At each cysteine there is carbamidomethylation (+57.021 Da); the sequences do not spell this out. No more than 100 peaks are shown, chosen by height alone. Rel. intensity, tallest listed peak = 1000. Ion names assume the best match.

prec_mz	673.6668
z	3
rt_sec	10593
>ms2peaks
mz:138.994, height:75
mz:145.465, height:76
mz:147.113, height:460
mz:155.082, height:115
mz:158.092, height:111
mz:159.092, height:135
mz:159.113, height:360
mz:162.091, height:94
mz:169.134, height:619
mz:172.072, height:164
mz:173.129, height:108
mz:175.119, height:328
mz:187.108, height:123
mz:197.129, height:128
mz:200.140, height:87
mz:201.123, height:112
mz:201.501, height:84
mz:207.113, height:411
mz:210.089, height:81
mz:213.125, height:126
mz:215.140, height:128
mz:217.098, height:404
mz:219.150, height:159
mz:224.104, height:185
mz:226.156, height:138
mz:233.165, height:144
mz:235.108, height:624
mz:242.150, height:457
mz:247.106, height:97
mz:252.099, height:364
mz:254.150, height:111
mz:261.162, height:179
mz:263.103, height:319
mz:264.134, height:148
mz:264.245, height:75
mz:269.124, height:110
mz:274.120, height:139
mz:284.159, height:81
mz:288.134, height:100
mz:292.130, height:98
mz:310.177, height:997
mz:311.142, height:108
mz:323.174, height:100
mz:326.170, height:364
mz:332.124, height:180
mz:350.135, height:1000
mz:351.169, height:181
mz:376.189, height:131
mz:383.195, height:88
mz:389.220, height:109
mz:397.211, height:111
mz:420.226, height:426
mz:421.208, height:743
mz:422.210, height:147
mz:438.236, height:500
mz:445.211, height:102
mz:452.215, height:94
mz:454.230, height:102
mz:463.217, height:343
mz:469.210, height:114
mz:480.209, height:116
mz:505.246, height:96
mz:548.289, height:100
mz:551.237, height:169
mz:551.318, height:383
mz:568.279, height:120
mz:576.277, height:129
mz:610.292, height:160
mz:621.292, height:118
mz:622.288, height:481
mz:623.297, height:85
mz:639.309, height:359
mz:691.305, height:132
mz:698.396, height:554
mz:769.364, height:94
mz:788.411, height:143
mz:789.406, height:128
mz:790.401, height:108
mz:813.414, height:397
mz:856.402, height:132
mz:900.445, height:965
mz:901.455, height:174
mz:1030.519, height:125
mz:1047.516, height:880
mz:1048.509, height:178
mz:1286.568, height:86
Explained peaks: FSD internal at 350.135, y2+ at 310.177, y7+ at 900.445, y8+ at 1047.516, y3-NH3+ at 421.208, FS internal at 235.108, PV-CO internal at 169.134, y5+ at 698.396, y3+ at 438.236, b7-NH3+ at 622.288, y1+ at 147.113, LQ internal at 242.150, y3-H2O+ at 420.226, FS-CO internal at 207.113, FS-H2O internal at 217.098, y6+ at 813.414, y4+ at 551.318, PVE internal at 326.170, b3-NH3+ at 252.099, SV-CO internal at 159.113, b7+ at 639.309, SDFL internal at 463.217, DF internal at 263.103, b4-NH3+ at 351.169, FSD-H2O internal at 332.124, FL internal at 261.162, y7+ iso1 at 901.455, b2+ at 172.072, QY-CO internal at 264.134, y3-NH3+ iso1 at 422.210, FL-CO internal at 233.165, DFL internal at 376.189, PV internal at 197.129, SV internal at 187.108, b6+ at 568.279, b7-H2O+ at 621.292, b5-NH3+ at 480.209, GP internal at 155.082, GPV internal at 254.150, PVEA internal at 397.211, b3+ at 269.124, FLQ internal at 389.220, QY internal at 292.130, GPVE internal at 383.195, b7-NH3+ iso1 at 623.297
Ranked matches:
  NGPVEAAFSVFSDFLQYK (0.99)
PTMs: none | Elemental formula: C95H135N21O28 | Theoretical neutral mass: 2017.9785 Da | Precursor mass error: +0.0 ppm | Intensity explained: 76% | Backbone bonds with an ion: 12 of 17 | Stretches of unproven order: N1-G2, V4-A6, F8-V10

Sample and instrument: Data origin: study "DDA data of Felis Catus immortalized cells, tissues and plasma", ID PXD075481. The biological source of the sample is Felis catus. Recorded for this sample: material: brain tissue; health: healthy. The peptides result from digestion with trypsin. Instrument: Q Exactive HF (fragmentation by HCD).